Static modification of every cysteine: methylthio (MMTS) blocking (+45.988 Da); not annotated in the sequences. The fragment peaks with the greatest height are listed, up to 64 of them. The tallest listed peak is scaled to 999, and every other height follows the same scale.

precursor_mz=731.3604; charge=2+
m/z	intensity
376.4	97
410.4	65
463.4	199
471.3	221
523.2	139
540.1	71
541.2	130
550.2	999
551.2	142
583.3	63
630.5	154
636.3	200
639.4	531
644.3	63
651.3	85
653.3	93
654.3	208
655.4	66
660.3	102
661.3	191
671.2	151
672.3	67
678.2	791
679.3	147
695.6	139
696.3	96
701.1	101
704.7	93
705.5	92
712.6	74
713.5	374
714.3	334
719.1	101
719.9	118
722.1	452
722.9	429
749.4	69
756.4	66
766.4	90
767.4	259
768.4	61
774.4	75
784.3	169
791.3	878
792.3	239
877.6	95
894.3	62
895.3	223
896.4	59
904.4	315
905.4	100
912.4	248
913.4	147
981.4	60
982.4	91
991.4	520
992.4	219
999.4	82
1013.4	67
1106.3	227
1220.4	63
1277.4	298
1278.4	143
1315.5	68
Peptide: ALGNDSLLQSSNDK
Est. probability: 99%
Precursor error: -3.0 ppm
Bond coverage: 10 of 13
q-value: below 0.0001
Protein: UBA domain-containing protein (BEMITA_LOCUS12411, A0A9P0G1C5)
Protein's organism: Bemisia tabaci
Measured neutral mass: 1460.706 Da
Explained peaks:
540.1 b(6)-18
541.2 b(6)-17
550.2 y(5)
551.2 y(5)+i
639.4 y(12)(2+)
653.3 b(7)-18
654.3 b(7)-17
655.4 b(7)-17+i
660.3 y(6)-18
671.2 b(7)
672.3 b(7)+i
678.2 y(6)
679.3 y(6)+i
722.1 parent-18(2+)
756.4 a(8)
766.4 b(8)-18
767.4 b(8)-17
768.4 b(8)-17+i
774.4 y(7)-17
784.3 b(8)
791.3 y(7)
792.3 y(7)+i
894.3 b(9)-18
895.3 b(9)-17
896.4 b(9)-17+i
904.4 y(8)
905.4 y(8)+i
912.4 b(9)
913.4 b(9)+i
981.4 b(10)-18
982.4 b(10)-17
991.4 y(9)
992.4 y(9)+i
999.4 b(10)
1106.3 y(10)
1220.4 y(11)
1277.4 y(12)
1278.4 y(12)+i
1315.5 b(13)

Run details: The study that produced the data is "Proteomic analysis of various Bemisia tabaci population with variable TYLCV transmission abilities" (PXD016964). Taxon: Bemisia tabaci. Whole-body proteomes of nine laboratory-reared whitefly populations from two cryptic species (MEAM1 and MED) differing in their ability to transmit Tomato yellow leaf curl virus were compared. The aim was to find insect and bacterial symbiont proteins associated with efficient virus transmission, with three biological and three technical replicates per population. The digesting enzyme was trypsin. Note that the instrument was LTQ Orbitrap Velos. Expect fragment mass errors of up to 0.5 m/z.